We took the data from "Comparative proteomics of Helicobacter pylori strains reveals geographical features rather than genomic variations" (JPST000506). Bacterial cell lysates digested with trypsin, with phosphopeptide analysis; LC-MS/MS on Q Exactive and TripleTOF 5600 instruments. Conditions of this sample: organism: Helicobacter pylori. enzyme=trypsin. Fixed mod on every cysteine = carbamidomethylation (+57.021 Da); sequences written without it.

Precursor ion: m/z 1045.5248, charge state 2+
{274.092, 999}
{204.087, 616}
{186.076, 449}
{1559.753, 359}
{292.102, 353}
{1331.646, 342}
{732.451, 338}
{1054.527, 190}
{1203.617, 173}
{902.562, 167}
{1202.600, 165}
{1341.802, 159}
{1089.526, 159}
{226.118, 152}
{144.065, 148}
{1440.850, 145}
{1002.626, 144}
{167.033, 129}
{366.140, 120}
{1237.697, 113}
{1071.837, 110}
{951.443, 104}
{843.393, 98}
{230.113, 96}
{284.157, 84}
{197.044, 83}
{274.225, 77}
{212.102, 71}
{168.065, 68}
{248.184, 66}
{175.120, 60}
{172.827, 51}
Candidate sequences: {"TQSTIDLELEEVEELWR": "45%", "TQSTIDLEIEEVEELWR": "45%"}
Mass alone cannot separate the I and L versions.
Observed mass: 2089.035 Da
Fragment ions (best match): 175.120 y1; 212.102 b2-H2O; 230.113 b2; 1089.526 y8; 1202.600 y9; 1331.646 y10; 1559.753 y12